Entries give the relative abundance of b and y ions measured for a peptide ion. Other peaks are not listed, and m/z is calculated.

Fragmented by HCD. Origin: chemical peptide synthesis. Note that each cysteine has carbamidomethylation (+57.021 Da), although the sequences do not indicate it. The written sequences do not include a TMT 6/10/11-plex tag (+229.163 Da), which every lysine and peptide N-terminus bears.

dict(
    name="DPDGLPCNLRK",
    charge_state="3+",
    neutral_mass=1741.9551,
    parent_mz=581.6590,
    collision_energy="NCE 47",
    data=[(323.23,2,"y3^2"),(345.20,100,"b1"),(376.28,40,"y1"),(380.26,3,"y4^2"),(442.25,6,"b2"),(460.27,1,"y5^2"),(508.80,11,"y6^2"),(532.38,1,"y2"),(557.28,29,"b3"),(565.34,1,"y7^2"),(593.85,12,"y8^2"),(614.30,37,"b4"),(651.36,1,"y9^2"),(699.89,5,"y10^2"),(727.38,16,"b5"),(919.53,1,"y5"),(1016.59,9,"y6"),(1186.69,2,"y8")]
)

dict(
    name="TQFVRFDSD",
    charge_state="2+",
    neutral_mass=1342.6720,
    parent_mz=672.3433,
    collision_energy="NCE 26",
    data=[(221.08,4,"y2"),(331.22,5,"b1"),(336.10,2,"y3"),(431.26,7,"b5^2"),(459.28,4,"b2"),(483.17,2,"y4"),(504.80,2,"b6^2"),(562.31,100,"b7^2"),(605.82,19,"b8^2"),(606.34,20,"b3"),(639.27,3,"y5"),(705.41,11,"b4"),(738.34,3,"y6"),(885.41,5,"y7"),(1013.47,6,"y8")]
)

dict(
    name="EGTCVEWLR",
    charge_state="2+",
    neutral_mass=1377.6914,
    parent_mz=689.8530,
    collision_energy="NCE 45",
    data=[(175.12,100,"y1"),(288.20,12,"y2"),(359.21,25,"b1"),(416.23,11,"b2"),(474.28,23,"y3"),(517.28,24,"b3"),(603.32,3,"y4"),(677.31,47,"b4"),(702.39,3,"y5"),(776.38,18,"b5"),(905.42,20,"b6"),(1020.49,4,"y8")]
)

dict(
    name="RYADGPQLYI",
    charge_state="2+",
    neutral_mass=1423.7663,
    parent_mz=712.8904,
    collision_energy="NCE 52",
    data=[(132.10,7,"y1"),(295.17,7,"y2"),(386.27,48,"b1"),(396.71,59,"b5^2"),(445.24,46,"b6^2"),(509.27,12,"b7^2"),(549.33,11,"b2"),(620.37,27,"b3"),(735.40,100,"b4"),(792.42,34,"b5"),(889.47,12,"b6"),(1017.53,4,"b7")]
)

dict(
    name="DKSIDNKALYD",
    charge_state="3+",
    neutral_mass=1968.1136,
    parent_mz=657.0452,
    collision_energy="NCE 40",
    data=[(134.04,1,"y1"),(297.11,15,"y2"),(345.20,36,"b1"),(351.73,9,"b2^2"),(395.25,26,"b3^2"),(451.79,12,"b4^2"),(509.30,100,"b5^2"),(566.32,15,"b6^2"),(744.95,22,"b7^2"),(780.47,10,"b8^2"),(789.49,4,"b3"),(812.97,8,"y10^2"),(837.01,2,"b9^2"),(838.49,7,"y5"),(902.57,2,"b4"),(952.53,19,"y6"),(1017.60,9,"b5"),(1067.56,7,"y7"),(1131.64,4,"b6"),(1180.64,2,"y8"),(1267.67,4,"y9")]
)

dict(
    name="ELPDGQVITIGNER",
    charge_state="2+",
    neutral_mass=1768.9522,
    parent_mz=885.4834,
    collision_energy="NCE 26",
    data=[(175.12,34,"y1"),(359.21,52,"b1"),(472.30,100,"b2"),(475.23,15,"y4"),(569.35,4,"b3"),(588.31,6,"y5"),(649.84,3,"y12^2"),(684.38,87,"b4"),(689.36,14,"y6"),(706.38,9,"y13^2"),(802.44,11,"y7"),(869.46,10,"b6"),(901.51,8,"y8"),(968.53,9,"b7"),(1086.59,61,"y10"),(1295.74,4,"b10"),(1298.67,42,"y12"),(1411.75,12,"y13")]
)

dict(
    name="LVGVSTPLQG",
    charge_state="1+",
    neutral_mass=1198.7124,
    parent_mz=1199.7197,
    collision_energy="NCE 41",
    data=[(204.10,7,"y2"),(317.18,2,"y3"),(343.25,93,"b1"),(414.23,2,"y4"),(442.32,50,"b2"),(499.34,100,"b3"),(598.41,39,"b4"),(685.44,29,"b5"),(786.49,4,"b6")]
)

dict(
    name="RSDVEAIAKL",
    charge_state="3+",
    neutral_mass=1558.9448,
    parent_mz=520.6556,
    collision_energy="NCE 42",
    data=[(132.10,5,"y1"),(193.64,4,"b1^2"),(237.16,2,"b2^2"),(294.67,100,"b3^2"),(344.20,6,"b4^2"),(408.72,58,"b5^2"),(444.24,28,"b6^2"),(489.36,27,"y2"),(500.78,12,"b7^2"),(536.30,6,"b8^2"),(560.40,55,"y3"),(588.33,14,"b3"),(673.48,11,"y4"),(687.40,2,"b4"),(744.52,9,"y5"),(816.44,20,"b5"),(887.48,18,"b6"),(1000.56,4,"b7"),(1071.60,3,"b8")]
)

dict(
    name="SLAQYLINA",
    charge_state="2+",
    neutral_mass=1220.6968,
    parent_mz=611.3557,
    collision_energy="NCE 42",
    data=[(204.10,9,"y2"),(317.20,6,"b1"),(430.29,16,"b2"),(501.32,35,"b3"),(629.38,100,"b4"),(792.45,49,"b5"),(905.53,9,"b6")]
)

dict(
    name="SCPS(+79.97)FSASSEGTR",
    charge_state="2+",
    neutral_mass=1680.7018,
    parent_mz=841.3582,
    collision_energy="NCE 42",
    data=[(175.12,85,"y1"),(276.17,11,"y2"),(317.20,100,"b1"),(333.19,87,"y3"),(462.23,7,"y4"),(477.23,95,"b2"),(549.26,14,"y5"),(636.29,18,"y6"),(707.33,17,"y7"),(794.36,15,"y8"),(941.43,14,"y9")]
)